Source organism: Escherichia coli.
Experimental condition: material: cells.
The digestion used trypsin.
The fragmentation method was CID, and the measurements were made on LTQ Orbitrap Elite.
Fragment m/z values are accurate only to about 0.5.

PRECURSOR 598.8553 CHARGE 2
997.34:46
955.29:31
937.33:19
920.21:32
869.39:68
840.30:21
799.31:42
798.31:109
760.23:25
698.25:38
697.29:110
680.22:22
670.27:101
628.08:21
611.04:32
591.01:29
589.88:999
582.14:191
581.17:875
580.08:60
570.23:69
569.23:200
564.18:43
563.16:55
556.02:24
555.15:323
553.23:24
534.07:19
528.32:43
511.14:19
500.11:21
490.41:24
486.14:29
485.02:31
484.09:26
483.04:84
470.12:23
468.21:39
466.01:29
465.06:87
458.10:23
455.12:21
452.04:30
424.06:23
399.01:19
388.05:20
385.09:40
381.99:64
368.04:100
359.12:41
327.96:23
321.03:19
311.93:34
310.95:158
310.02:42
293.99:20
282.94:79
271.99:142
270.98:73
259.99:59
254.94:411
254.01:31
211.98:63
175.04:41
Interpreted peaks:
ion	m/z
y2+	259.99
b3-H2O+	310.02
b3-NH3+	310.95
b3+	327.96
y3+	359.12
b4-NH3+	381.99
b4+	399.01
y4-NH3+	455.12
b5-NH3+	483.04
b5-NH3+ isotope	484.09
b5+	500.11
y5+	569.23
y5+ isotope	570.23
parent-H2O++	589.88
b6-NH3+	611.04
b6+	628.08
y6-NH3+	680.22
y6+	697.29
y6+ isotope	698.25
y7+	798.31
y7+ isotope	799.31
y8+	869.39
b9+	937.33
Assignment: QAQATQPIVIK, probability 0.99
Chemical formula: C53H93N15O16
Precursor error: +3.0 ppm
Share of listed intensity explained: 40%
From protein: Ion-translocating oxidoreductase complex subunit C (rsxC, P58324)
Residues: 504-514
Protein's organism: Escherichia coli